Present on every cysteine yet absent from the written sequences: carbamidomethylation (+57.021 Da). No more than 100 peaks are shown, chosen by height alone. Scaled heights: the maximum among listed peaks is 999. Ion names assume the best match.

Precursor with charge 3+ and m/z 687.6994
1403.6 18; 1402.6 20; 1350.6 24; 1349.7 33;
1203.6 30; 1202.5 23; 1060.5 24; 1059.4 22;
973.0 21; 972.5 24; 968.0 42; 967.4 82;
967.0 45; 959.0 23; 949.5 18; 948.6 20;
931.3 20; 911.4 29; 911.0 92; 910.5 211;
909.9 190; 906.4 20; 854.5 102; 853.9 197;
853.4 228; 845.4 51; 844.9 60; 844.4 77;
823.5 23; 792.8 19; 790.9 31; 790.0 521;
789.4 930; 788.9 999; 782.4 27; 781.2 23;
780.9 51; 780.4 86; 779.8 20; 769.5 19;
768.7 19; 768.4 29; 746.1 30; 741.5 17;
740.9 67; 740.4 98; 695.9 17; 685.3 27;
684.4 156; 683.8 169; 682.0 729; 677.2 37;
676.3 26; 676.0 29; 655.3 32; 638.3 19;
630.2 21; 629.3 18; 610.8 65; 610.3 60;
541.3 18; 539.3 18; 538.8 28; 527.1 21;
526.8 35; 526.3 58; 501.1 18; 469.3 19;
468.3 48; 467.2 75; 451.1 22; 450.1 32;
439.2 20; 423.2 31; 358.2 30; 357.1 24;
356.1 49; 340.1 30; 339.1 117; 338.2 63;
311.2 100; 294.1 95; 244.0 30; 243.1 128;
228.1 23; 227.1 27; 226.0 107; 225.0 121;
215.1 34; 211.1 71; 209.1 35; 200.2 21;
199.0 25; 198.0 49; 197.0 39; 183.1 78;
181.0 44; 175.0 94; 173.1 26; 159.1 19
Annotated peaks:
* 175.0 = y1 +R
* 948.6 = y7
* 538.8 = y8++ +Q
* 610.3 = y9++ +E[Methyl]
* 683.8 = y10++ +F
* 740.4 = y11++ +L
* 788.9 = y12++ +P
* 853.4 = y13++ +E
* 910.5 = y14++ +L
* 243.1 = b2 +QN
* 356.1 = b3 +L
* 655.3 = y5-NH3
* 225.0 = b2-H2O
* 338.2 = b3-H2O
* 339.1 = b3-NH3
* 467.2 = b4-H2O
* 215.1 = a2
* 780.4 = y12-NH3++ or y12-H2O++
* 967.4 = y15++ or b8-H2O
* 682.0 = precursor-H2O+++
Likeliest peptide: QNLEPLFE[Methyl]QYINNLRR
Probability: 0.90
PTMs: methylation on E8 | Molecular formula: C92H145N27O27 | Calculated monoisotopic mass: 2060.0803 Da | Precursor mass error: -1.9 ppm | Intensity explained: 42% | Bond coverage: 9 of 15 | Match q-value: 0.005 | Neutral mass: 2060.076 Da

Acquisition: Organism: Homo sapiens. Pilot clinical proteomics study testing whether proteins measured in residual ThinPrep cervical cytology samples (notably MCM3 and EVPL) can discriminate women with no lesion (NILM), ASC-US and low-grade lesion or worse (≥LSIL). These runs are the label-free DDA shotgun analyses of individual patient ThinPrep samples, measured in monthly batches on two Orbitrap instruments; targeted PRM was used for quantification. Sample conditions: material: cervical cytology cells (ThinPrep liquid-based sample); method: Orbitrap Fusion, DDA. Peptides were produced with trypsin as the protease. MS2 resolution: low (0.5 m/z tolerance).